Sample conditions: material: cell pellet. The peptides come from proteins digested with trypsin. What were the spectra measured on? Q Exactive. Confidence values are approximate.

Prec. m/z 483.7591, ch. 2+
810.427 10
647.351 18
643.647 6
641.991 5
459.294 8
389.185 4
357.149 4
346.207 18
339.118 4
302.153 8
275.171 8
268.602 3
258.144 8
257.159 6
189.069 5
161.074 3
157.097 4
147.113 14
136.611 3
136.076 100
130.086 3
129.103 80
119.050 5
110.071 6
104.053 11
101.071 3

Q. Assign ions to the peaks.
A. 147.113 = y1 +K; 275.171 = y2 +Q; 346.207 = y3 +A; 459.294 = y4 +L; 647.351 = y6 +GM; 810.427 = y7 +Y; 157.097 = b2 +GV; 130.086 = y1-NH3; 257.159 = y2-H2O; 258.144 = y2-NH3; 302.153 = b3-H2O; 129.103 = a2; 161.074 = GM-CO internal; 189.069 = GM internal; 101.071 = Imm-Q; 104.053 = Imm-M; 136.076 = Imm-Y

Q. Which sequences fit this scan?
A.
1) GVYGMLAQK [almost certain, 99%]

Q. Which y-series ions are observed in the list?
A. y1, y2, y3, y4, y6 and y7.

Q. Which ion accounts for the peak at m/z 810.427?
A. The peak at m/z 810.427 is the ion y7, which here means the last 7 residues (YGMLAQK), charge 1+.